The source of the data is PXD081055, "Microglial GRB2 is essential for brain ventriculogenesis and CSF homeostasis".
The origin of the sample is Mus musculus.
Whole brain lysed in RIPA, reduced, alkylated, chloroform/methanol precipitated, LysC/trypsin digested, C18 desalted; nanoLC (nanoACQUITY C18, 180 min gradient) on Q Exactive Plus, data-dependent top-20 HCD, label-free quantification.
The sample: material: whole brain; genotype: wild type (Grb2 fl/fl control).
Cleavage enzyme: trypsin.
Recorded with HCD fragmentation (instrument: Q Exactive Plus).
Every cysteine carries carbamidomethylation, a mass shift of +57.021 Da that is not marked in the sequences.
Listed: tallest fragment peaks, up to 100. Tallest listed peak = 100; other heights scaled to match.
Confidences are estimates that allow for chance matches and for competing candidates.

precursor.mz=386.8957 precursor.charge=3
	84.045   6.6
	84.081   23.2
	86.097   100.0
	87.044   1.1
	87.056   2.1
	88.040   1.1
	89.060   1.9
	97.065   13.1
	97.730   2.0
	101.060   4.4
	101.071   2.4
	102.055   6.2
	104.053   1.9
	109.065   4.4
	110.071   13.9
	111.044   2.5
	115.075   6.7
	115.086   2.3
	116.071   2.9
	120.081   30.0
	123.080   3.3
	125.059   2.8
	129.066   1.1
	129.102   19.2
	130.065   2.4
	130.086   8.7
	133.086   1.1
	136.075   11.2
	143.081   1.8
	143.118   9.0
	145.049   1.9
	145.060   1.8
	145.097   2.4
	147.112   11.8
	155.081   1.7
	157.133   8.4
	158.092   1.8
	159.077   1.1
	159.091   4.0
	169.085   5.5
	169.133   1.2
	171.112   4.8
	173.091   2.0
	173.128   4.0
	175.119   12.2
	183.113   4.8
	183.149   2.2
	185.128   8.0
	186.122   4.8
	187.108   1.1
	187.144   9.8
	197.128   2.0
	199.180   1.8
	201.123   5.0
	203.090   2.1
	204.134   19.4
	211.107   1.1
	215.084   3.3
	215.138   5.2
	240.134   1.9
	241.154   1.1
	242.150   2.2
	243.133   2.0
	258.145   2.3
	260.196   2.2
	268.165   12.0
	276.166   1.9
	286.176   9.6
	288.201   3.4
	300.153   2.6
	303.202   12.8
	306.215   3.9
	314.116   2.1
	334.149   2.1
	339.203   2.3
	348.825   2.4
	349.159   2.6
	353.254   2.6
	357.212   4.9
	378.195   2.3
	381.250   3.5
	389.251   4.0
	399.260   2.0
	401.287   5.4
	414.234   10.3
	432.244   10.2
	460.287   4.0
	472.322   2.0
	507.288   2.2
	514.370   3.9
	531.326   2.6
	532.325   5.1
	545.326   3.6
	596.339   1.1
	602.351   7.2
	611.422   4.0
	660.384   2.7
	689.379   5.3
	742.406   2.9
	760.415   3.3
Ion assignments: y1 at 147.112; y2 at 204.134; y3 at 303.202; y4 at 432.244; y5 at 545.326; y6 at 602.351; y7 at 689.379; y8 at 760.415; b2 at 185.128; b3 at 286.176; b4 at 399.260; y1-H2O at 129.102; y1-NH3 at 130.086; y2-H2O at 186.122; y2-NH3 at 187.108; y4-H2O at 414.234; y8-H2O at 742.406; b3-H2O at 268.165; b4-H2O at 381.250; b7-H2O at 596.339; a2 at 157.133; int. GL-CO at 143.118; int. SG at 145.060; int. AT-CO at 145.097; int. AT-H2O at 155.081; int. AS at 159.077; int. GL at 171.112; int. AT at 173.091; int. TL-CO at 187.144; int. TL-H2O at 197.128; int. TL at 215.138; int. SGL-H2O at 240.134; int. LE at 243.133; int. SGL at 258.145; int. GLE at 300.153; int. ATLA at 357.212; imm E-H2O at 84.045; imm K-NH3 at 84.081; imm L/I at 86.097; imm E at 102.055
Ranked matches:
  IATLASGLEVGK	very high, 99%
Molecular formula: C51H91N13O17 | Calculated monoisotopic mass: 1157.6656 Da | Error: -0.3 ppm | Explained intensity: 60% | Backbone bonds with an ion: 10 of 11 | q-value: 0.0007 | Source protein: Sodium/potassium-transporting ATPase subunit alpha-3 (Atp1a3, Q6PIC6) | Residues: 260-271 | Organism: Mus musculus | Residues the ladder does not order: I1-A2